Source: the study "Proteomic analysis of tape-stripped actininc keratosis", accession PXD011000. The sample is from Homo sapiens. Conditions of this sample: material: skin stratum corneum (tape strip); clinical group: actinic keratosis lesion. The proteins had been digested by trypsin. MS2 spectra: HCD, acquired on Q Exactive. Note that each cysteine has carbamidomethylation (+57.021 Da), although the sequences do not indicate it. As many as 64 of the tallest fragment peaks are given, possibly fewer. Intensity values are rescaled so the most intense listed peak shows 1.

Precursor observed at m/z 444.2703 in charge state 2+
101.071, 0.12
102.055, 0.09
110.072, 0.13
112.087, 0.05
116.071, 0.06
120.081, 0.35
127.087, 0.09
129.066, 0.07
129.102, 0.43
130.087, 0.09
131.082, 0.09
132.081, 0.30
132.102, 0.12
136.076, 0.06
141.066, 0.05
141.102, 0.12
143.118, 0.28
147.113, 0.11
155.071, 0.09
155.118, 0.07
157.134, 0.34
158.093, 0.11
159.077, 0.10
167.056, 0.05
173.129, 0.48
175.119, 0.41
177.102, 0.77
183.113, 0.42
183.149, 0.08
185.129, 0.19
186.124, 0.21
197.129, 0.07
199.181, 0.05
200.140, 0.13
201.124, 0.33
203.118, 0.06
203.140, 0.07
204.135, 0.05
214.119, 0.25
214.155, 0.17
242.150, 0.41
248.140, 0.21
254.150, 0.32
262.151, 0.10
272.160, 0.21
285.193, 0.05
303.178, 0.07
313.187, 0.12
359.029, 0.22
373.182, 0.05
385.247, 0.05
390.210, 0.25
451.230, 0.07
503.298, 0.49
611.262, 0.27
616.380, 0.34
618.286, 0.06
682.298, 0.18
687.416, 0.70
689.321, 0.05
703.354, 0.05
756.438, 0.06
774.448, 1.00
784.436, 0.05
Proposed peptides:
1. ISALLQSR - almost certain
Chemical formula: C38H70N12O12 | Precursor error: +2.7 ppm | Intensity explained: 55% | Bonds covered: 7 of 7 | Source protein: N-fatty-acyl-amino acid synthase/hydrolase PM20D1 (PM20D1, Q6GTS8) | Position in protein: 201-208 | Taxon: Homo sapiens
Fragment ions:
774.448 → y7
687.416 → y6
503.298 → y4
173.129 → a2
183.113 → b2-H2O
175.119 → y1
242.150 → LQ internal
157.134 → AL-CO internal
616.380 → y5
201.124 → b2
254.150 → b3-H2O
390.210 → y3
272.160 → b3
185.129 → AL internal
214.155 → LQ-CO internal
101.071 → immonium Q
158.093 → y1-NH3
159.077 → SA internal
262.151 → y2
131.082 → SA-CO internal
756.438 → y7-H2O
373.182 → y3-NH3
112.087 → immonium R-NH3
385.247 → b4
141.066 → SA-H2O internal